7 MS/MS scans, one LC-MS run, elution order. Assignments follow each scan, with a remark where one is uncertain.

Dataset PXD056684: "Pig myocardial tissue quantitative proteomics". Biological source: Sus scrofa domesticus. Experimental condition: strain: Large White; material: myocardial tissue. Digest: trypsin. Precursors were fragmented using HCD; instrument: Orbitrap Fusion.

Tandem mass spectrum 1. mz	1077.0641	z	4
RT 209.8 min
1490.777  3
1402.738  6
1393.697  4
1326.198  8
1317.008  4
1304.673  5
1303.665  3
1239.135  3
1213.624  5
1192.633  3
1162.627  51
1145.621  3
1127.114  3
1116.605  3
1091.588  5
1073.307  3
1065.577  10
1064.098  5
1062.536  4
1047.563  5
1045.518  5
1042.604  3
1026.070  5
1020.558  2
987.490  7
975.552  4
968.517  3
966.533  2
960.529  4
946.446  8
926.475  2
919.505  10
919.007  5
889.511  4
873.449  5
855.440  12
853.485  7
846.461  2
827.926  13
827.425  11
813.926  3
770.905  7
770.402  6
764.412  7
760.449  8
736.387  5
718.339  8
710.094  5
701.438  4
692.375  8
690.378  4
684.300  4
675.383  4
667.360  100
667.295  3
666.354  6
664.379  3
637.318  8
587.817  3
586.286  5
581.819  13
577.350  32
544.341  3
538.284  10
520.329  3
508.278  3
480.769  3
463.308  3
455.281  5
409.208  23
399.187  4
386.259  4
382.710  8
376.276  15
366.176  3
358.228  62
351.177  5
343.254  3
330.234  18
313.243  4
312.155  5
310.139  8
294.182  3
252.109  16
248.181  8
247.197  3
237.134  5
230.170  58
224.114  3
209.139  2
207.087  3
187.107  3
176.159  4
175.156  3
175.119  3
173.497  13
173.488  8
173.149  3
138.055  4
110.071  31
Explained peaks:
- y1 +K(tmt), 376.276
- y2 +S, 463.308
- y3 +G, 520.329
- y4 +G, 577.350
- y5 +D, 692.375
- y6 +Y, 855.440
- y7 +L, 968.517
- y8 +P, 1065.577
- y9 +P, 1162.627
- y9^2+, 581.819
- y10^2+ +K(tmt), 760.449
- y11^2+ +W, 853.485
- y12^2+ +M, 919.007
- y13^2+ +I, 975.552
- y14^2+ +T, 1026.070
- y15^2+ +M, 1091.588
- y16^2+ +A, 1127.114
- y20^2+, 1326.198
- b1 +(tmt)-Q, 358.228
- b2 +P, 455.281
- b4 +PD, 667.360
- b5 +P, 764.412
- b7 +PV, 960.529
- b10 +DVE, 1303.665
- b11 +V, 1402.738
- b12^2+ +H, 770.402
- b13^2+ +N, 827.425
- b15^2+ +PT, 926.475
- y8-H2O, 1047.563
- a1, 330.234
- internal VH-CO, 209.139
- internal HN-CO, 224.114
- internal VH, 237.134
- internal HN, 252.109
- internal PPV, 294.182
- internal PPD, 310.139
- internal PVD, 312.155
- internal VHN, 351.177
- internal EVH, 366.176
- internal PTAE, 399.187
- internal DPPV, 409.208
- internal PPVDV, 508.278
- internal WK(tmt), 544.341
- internal PPLYD, 586.286
- internal PPVDVE, 637.318
- internal MWK(tmt), 675.383
- Imm-H, 110.071
- cleaved tag, 230.170
- b12^2+ 13C, 770.905
- b13^2+ 13C, 827.926
- y12^2+ 13C, 919.505
- b10 13C, 1304.673
ID: (tmt)-QPPDPPVDVEVHNPTAEAMTIMWK(tmt)PPLYDGGSK(tmt) as its M+1 isotope (near certain)

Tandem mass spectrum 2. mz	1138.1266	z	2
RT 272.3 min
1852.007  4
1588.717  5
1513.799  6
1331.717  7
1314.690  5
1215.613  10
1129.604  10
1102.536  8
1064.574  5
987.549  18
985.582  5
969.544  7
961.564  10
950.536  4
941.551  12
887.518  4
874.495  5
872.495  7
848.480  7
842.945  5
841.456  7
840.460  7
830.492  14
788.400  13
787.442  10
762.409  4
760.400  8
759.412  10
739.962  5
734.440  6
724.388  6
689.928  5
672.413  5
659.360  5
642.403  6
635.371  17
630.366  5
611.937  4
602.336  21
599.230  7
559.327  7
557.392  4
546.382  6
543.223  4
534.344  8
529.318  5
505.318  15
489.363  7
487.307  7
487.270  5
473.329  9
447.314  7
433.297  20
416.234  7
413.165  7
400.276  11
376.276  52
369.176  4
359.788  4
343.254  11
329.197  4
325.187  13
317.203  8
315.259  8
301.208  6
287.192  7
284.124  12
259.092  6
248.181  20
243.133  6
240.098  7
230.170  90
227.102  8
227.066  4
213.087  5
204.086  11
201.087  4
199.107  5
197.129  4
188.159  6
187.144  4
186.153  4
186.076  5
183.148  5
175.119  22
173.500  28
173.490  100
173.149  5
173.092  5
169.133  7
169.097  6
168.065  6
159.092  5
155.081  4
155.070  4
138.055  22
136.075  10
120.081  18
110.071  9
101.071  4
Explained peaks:
- y1 +K(tmt), 376.276
- y2 +G, 433.297
- y3 +W(ox), 635.371
- y4 +V, 734.440
- y5 +N, 848.480
- y6 +L, 961.564
- b1 +(tmt)-G, 287.192
- b2 +L, 400.276
- b3 +S, 487.307
- b4 +D, 602.336
- b5 +G, 659.360
- b6 +E, 788.400
- b8 +WQ, 1102.536
- b9 +L, 1215.613
- b10 +V, 1314.690
- a6, 760.400
- Imm-Q, 101.071
- Imm-W, 159.092
- cleaved tag, 230.170
ID: (tmt)-GLSDGEWQLVLNVW(ox)GK(tmt) (very likely)

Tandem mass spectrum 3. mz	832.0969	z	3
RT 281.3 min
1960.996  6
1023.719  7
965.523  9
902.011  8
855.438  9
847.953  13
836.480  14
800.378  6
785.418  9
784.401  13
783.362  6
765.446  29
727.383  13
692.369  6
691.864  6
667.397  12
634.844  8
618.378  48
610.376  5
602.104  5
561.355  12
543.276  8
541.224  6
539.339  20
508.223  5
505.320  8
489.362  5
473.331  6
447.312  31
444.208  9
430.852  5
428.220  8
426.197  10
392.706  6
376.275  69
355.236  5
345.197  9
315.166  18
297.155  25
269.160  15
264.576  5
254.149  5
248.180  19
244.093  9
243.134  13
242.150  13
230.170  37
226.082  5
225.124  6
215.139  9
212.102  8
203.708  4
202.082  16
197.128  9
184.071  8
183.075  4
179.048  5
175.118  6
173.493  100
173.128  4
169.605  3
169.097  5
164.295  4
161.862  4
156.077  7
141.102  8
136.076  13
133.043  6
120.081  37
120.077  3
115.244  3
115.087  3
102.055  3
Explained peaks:
- y1 +K(tmt), 376.275
- y2 +Y, 539.339
- y3 +Q, 667.397
- b1 +(tmt)-N(deam), 345.197
- b5, 727.383
- b6 +G, 784.401
- b7 +A, 855.438
- internal GPV, 254.149
- Imm-E, 102.055
- Imm-F, 120.081
- Imm-Y, 136.076
- cleaved tag, 230.170
ID: (tmt)-N(deam)GPVEGAFTVYSDFLQYK(tmt) (likely)

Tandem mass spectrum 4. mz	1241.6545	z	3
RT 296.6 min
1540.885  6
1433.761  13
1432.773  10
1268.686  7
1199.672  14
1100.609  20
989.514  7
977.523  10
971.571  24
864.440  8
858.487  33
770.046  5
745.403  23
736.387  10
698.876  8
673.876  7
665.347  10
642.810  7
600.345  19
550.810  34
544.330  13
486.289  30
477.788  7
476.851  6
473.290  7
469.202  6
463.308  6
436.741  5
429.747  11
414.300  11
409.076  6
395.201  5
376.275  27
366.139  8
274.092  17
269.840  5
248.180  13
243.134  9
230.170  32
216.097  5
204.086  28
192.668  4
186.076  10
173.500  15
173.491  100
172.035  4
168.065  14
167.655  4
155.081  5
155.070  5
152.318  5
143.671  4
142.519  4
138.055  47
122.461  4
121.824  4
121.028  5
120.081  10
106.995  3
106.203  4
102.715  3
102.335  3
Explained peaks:
- y1 +K(tmt), 376.275
- y3 +C(cam)E, 665.347
- y4 +A, 736.387
- y5 +Q, 864.440
- y6 +L, 977.523
- y11, 1432.773
- y16^2+, 989.514
- b3 +(tmt)-ATA, 473.290
- b4 +A, 544.330
- b6 +SN, 745.403
- b7 +L, 858.487
- b8 +I, 971.571
- b9 +E, 1100.609
- b10 +V, 1199.672
- Imm-F, 120.081
- cleaved tag, 230.170
ID: (tmt)-ATAASNLIEVFVDGQSVMVEPGTTVLQAC(cam)EK(tmt) (very likely)

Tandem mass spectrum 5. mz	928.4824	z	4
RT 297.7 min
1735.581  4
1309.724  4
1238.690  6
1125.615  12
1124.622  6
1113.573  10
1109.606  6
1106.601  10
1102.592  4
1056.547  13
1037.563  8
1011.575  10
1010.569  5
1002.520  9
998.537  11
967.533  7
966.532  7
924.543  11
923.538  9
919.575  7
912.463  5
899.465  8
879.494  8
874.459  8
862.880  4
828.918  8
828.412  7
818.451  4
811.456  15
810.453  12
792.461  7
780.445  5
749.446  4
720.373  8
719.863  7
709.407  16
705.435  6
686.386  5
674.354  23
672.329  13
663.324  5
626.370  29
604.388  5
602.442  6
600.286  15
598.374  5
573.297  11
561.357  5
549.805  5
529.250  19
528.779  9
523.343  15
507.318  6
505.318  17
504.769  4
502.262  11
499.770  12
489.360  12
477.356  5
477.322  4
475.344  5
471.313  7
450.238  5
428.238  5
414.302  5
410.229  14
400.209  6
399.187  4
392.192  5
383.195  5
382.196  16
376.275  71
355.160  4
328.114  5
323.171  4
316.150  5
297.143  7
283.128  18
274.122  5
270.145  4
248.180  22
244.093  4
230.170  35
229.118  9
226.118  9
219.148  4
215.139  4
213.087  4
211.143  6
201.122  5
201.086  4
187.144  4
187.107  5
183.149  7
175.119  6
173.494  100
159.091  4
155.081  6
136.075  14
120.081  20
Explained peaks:
- y1 +R, 175.119
- y4 +PTE, 502.262
- y5 +A, 573.297
- y6 +I, 686.386
- y8 +TS, 874.459
- y9 +Q, 1002.520
- b4, 674.354
- b6 +PQ, 899.465
- b7 +V, 998.537
- cleaved tag, 230.170
ID: (tmt)-EVTDPQVEDTLQALIPLGNGSGMIQTSIAPTER as its M+1 isotope (likely); alternatively (tmt)-EVTDPQVEDTLQALIPLGN(deam)GSGMIQTSIAPTER (long shot)
The 1 Da shift has two readings: isotope or deamidation.

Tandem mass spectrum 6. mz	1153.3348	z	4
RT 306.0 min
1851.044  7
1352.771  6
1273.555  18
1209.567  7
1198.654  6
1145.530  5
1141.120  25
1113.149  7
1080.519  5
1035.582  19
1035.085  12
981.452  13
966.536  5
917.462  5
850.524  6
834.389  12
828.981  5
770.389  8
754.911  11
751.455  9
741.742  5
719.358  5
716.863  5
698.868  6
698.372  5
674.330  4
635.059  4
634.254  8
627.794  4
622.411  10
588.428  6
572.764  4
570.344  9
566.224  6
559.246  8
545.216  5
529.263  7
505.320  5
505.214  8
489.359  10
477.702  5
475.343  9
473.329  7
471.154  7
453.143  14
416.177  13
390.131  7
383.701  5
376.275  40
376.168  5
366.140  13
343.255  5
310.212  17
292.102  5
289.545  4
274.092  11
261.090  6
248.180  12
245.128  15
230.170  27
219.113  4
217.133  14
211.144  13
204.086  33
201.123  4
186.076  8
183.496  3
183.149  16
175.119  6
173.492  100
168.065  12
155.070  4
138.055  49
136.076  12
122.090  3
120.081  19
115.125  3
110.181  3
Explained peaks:
- y1 +K(tmt), 376.275
- y2 +V, 475.343
- y3 +F, 622.411
- y4 +E, 751.455
- y5 +V, 850.524
- y13^2+, 1035.085
- y15^2+ +PD, 1141.120
- b4, 719.358
- b5 +D, 834.389
- b6 +F, 981.452
- b8 +YE, 1273.555
- b5-CH4SO, 770.389
- b7-CH4SO, 1080.519
- b8-CH4SO, 1209.567
- internal PIV, 310.212
- internal PFM, 376.168
- internal MEE, 390.131
- internal EPFM, 505.214
- internal PDK(tmt), 570.344
- internal PFMEE, 634.254
- Imm-F, 120.081
- Imm-Y, 136.076
- cleaved tag, 230.170
- y13^2+ 13C, 1035.582
ID: (tmt)-M(ox)NEVDFYEPFMEEPIVIPDK(tmt)PYTEEEIVEFVK(tmt) as its M+1 isotope (very likely)

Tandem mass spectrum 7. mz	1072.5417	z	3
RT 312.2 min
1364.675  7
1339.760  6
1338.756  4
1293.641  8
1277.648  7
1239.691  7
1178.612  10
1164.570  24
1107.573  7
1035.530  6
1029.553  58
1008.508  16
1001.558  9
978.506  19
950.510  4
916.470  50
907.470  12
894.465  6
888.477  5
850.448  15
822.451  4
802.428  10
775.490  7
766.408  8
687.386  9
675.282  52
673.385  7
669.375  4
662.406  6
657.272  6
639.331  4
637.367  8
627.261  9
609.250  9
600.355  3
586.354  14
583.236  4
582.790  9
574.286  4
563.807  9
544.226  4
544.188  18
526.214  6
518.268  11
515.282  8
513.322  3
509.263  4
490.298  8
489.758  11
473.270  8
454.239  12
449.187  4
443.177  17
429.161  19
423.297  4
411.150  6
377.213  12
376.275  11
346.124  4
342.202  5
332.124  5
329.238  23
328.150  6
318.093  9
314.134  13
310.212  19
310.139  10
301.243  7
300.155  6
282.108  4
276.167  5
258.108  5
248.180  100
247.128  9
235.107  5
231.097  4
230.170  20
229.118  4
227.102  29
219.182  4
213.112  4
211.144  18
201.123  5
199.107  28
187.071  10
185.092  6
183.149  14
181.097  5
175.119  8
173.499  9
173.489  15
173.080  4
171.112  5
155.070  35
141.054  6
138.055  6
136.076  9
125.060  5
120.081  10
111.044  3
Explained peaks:
- y2 +DL, 247.128
- y4 +SD, 449.187
- y6 +PE, 675.282
- b2 +(tmt)-GW, 473.270
- b3 +I, 586.354
- b4 +S, 673.385
- b5 +E, 802.428
- b6 +N, 916.470
- b7 +I, 1029.553
- b9 +PI, 1239.691
- b10 +V, 1338.756
- y2-H2O, 229.118
- y6-H2O, 657.272
- a6, 888.477
- a7, 1001.558
- internal TEP-H2O, 310.139
- internal PIV, 310.212
- internal PES, 314.134
- internal SDD, 318.093
- internal TEP, 328.150
- internal TED, 346.124
- internal IPIV, 423.297
- internal PESD, 429.161
- internal PTED, 443.177
- internal PESDD, 544.188
- internal PTEDT, 544.226
- cleaved tag, 230.170
- b10 13C, 1339.760
ID: (tmt)-GWISENIPIVITTEPTEDTTIPESDDL as its M+1 isotope (very likely)